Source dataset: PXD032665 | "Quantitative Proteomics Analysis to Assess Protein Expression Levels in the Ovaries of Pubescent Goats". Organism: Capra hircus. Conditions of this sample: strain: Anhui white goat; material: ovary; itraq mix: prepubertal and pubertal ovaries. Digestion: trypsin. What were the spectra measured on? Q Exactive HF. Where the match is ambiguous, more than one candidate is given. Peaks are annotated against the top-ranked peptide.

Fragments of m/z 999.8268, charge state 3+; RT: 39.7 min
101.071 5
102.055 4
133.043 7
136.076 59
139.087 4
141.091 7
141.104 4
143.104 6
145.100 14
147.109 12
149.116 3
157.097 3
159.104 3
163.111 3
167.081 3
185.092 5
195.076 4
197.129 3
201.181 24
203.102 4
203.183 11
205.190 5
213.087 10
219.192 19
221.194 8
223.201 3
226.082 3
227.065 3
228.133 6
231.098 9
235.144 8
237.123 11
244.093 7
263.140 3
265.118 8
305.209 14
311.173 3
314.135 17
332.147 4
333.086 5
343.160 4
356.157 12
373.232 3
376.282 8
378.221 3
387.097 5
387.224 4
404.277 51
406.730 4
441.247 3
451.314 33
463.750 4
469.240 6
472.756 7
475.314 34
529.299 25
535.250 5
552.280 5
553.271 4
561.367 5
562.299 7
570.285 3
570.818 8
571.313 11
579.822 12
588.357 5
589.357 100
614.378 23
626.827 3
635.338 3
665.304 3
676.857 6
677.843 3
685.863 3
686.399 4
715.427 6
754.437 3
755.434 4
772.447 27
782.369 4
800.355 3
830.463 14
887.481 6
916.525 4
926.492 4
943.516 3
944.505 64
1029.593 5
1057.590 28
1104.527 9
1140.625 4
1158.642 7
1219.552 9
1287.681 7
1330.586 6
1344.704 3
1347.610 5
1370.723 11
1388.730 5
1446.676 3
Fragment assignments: 451.314 is y1, 614.378 is y2, 715.427 is y3, 772.447 is y4, 887.481 is y5, 472.756 is y6(2+), 1104.527 is y7, 1219.552 is y8, 1347.610 is y9, 1446.676 is y10, 404.277 is b1, 475.314 is b2, 589.357 is b3, 830.463 is b6, 944.505 is b7, 1057.590 is b8, 1158.642 is b9, 1287.681 is b10, 1388.730 is b11, 754.437 is y4-H2O, 463.750 is y6-H2O(2+), 1330.586 is y9-NH3, 665.304 is y9-H2O(2+), 755.434 is b5-H2O, 926.492 is b7-H2O, 1140.625 is b9-H2O, 1370.723 is b11-H2O, 376.282 is a1, 561.367 is a3, 1029.593 is a8, 157.097 is internal PS-CO, 167.081 is internal PS-H2O, 185.092 is internal PS, 203.102 is internal TE-CO, 213.087 is internal TE-H2O, 228.133 is internal NL, 231.098 is internal TE, 235.144 is internal YV-CO, 237.123 is internal TY-CO, 244.093 is internal QD, 263.140 is internal YV, 265.118 is internal TY, 314.135 is internal TET-H2O, 332.147 is internal TET, 333.086 is internal DC(+57.02)G, 343.160 is internal VQD, 356.157 is internal NPSG, 469.240 is internal PSGNL, 570.285 is internal PSGNLT, 101.071 is imm. Q, 102.055 is imm. E, 133.043 is imm. C(cam), 136.076 is imm. Y, 305.209 is whole tag
Plausible peptides:
#1 (+304.21)-VANPSGNLTETYVQDC(+57.02)GDGTYK(+304.21) (0.99)
Calculated mass: 2996.4647 Da | Intensity explained: 71% | Backbone bonds with an ion: 19 of 21 | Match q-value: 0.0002 | Observed mass: 2996.459 Da